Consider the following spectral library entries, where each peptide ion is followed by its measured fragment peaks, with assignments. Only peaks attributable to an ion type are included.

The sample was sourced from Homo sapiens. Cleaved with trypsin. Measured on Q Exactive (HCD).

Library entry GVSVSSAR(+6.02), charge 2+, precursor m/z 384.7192
129.10: 100 <a2>,
612.34: 100 <y6>,
426.24: 64 <y4>,
159.11: 29 <int. VS-CO>,
157.10: 29 <b2>,
525.31: 18 <y5>,
187.11: 10 <int. VS>,
181.14: 9 <y1>,
226.12: 9 <b3-H2O>,
244.13: 8 <b3>,
339.21: 6 <y3>,
594.33: 5 <y6-H2O>,
409.21: 4 <y4-NH3>,
235.15: 4 <y2-NH3>,
375.71: 4 <precursor-H2O(2+)>,
297.67: 3 <y6-H2O(2+)>,
164.11: 3 <y1-NH3>,
322.18: 2 <y3-NH3>,
325.19: 2 <b4-H2O>,
252.18: 2 <y2>,
408.23: 1 <y4-H2O>,
274.14: 1 <int. SVS>
Confidence in the match: very strong, 99%

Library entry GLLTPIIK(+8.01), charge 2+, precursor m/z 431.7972
143.12: 100 <a2>,
478.35: 42 <y4>,
692.48: 26 <y6>,
579.40: 25 <y5>,
171.11: 23 <b2>,
268.21: 19 <y2>,
211.14: 16 <int. PI>,
183.15: 13 <int. PI-CO>,
155.13: 10 <y1>,
312.19: 10 <int. LTP>,
425.28: 9 <int. LLTP>,
187.14: 9 <int. LT-CO>,
674.46: 9 <y6-H2O>,
215.14: 8 <int. LT>,
137.12: 8 <y1-H2O>,
324.23: 8 <int. PII>,
294.18: 6 <int. LTP-H2O>,
561.38: 4 <y5-H2O>,
250.20: 2 <y2-H2O>
Confidence in the match: very strong, 99%

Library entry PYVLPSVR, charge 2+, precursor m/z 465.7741
670.43: 100 <y6>,
233.13: 97 <a2>,
261.12: 73 <b2>,
458.27: 68 <y4>,
833.49: 55 <y7>,
571.36: 53 <y5>,
360.19: 28 <b3>,
441.25: 17 <y4-NH3>,
136.08: 16 <imm Y>,
175.12: 16 <y1>,
235.14: 4 <int. YV-CO>,
266.15: 4 <int. PSV-H2O>,
554.33: 4 <y5-NH3>,
263.14: 4 <int. YV>,
445.28: 3 <a4>,
284.16: 3 <int. PSV>,
473.28: 3 <b4>,
257.16: 3 <y2-NH3>,
440.26: 2 <y4-H2O>,
653.41: 2 <y6-NH3>,
185.09: 2 <int. PS>,
344.19: 2 <y3-NH3>,
158.09: 2 <y1-NH3>,
167.08: 2 <int. PS-H2O>,
274.19: 2 <y2>,
816.47: 1 <y7-NH3>,
553.34: 1 <y5-H2O>,
211.14: 1 <int. LP>
Confidence in the match: very strong, 99%

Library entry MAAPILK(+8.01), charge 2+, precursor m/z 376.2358
371.18: 100 <b4>,
155.13: 83 <y1>,
137.12: 60 <y1-H2O>,
274.12: 34 <b3>,
268.21: 32 <y2>,
246.13: 24 <a3>,
175.09: 19 <a2>,
381.30: 14 <y3>,
104.05: 8 <imm M>,
343.18: 6 <a4>,
203.09: 3 <b2>,
250.20: 3 <y2-H2O>,
185.08: 3 <b2-H2O>
Confidence in the match: strong, 95%